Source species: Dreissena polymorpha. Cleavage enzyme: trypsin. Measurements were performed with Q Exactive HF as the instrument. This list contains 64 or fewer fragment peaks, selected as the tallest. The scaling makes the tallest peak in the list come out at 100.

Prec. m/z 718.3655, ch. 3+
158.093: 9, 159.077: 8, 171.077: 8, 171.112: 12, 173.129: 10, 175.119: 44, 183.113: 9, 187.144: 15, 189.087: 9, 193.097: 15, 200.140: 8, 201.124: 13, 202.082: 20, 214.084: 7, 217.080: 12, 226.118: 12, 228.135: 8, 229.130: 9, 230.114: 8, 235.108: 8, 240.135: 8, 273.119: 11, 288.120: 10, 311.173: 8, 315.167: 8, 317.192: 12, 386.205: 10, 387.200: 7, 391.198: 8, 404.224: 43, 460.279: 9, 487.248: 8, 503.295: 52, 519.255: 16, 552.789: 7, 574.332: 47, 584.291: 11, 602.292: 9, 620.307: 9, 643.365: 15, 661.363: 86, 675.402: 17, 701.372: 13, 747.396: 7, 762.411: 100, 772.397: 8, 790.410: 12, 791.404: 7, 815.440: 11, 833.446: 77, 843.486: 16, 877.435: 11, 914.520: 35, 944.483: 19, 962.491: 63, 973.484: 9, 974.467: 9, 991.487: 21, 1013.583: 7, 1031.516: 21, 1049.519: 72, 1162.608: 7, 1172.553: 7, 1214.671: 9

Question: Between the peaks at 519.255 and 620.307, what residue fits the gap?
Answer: That is a gap of 101.052, so it matches threonine (T) (residue mass 101.048).

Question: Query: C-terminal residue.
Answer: R = arginine.

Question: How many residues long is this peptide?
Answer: Its length is 21 residues.

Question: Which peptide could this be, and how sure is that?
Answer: FDKQTVASNLSEATSAVSAAR
Reliability: 99%

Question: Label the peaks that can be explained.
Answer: y8 762.411, y7 661.363, y9 833.446, y11 1049.519, y10 962.491, y5 503.295, y6 574.332, y1 175.119, y4 404.224, b9 991.487, y11-H2O 1031.516, SN internal 202.082, y10-H2O 944.483, b4 519.255, TV internal 201.124, b7 790.410, VA internal 171.112, y3 317.192, SE internal 217.080, b8 877.435, ASN internal 273.119, y9-H2O 815.440, TV-CO internal 173.129, ASNL internal 386.205, SEA internal 288.120, y2-NH3 229.130, y1-NH3 158.093, b5 620.307, TS internal 189.087, TV-H2O internal 183.113, b5-H2O 602.292, b9-NH3 974.467, b3 391.198, b7-H2O 772.397, TS-H2O internal 171.077, NL-CO internal 200.140, AS internal 159.077, QT internal 230.114, NL internal 228.135, SNL internal 315.167, a2 235.108, y4-NH3 387.200, y12 1162.608, b10^2 552.789

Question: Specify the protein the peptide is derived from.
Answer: F-ATPase delta subunit (DPMN_057212, A0A9D4CUV5), residues 126 to 146.

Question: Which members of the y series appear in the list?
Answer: y1, y3, y4, y5, y6, y7, y8, y9, y10, y11 and y12.